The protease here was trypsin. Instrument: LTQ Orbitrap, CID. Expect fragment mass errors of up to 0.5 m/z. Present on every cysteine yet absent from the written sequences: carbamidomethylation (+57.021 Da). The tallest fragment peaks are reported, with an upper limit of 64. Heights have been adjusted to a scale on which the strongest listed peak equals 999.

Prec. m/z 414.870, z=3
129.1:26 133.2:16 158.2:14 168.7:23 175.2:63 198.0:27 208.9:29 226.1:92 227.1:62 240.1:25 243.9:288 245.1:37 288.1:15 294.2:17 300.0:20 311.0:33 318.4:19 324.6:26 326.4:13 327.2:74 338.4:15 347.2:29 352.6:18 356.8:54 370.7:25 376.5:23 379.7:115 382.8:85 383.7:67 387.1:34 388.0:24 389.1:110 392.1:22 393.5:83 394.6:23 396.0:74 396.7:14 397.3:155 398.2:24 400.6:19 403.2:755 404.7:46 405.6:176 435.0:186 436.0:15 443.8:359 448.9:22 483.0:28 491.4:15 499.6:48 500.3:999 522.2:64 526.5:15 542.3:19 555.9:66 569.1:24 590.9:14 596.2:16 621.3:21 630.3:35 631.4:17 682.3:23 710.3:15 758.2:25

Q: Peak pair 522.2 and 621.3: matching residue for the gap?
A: gap=99.1; residue=valine (V); residue mass=99.1

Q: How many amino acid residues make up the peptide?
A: 10 residues long.

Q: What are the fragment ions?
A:
y(8)²⁺ 500.3
y(7)²⁺ 443.8
b(2) 243.9
y(7)-H2O²⁺ or y(7)-NH3²⁺ 435.0
y(6)²⁺ 379.7
b(2)-H2O 226.1
y(4) 522.2
y(1) 175.2
y(6) 758.2
y(5) 621.3

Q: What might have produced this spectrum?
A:
1) DQIQHVEM(ox)AR	99%

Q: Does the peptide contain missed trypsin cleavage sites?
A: No missed cleavages.

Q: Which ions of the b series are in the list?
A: b2.

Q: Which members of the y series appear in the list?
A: y1, y4, y5, y6, y7 and y8.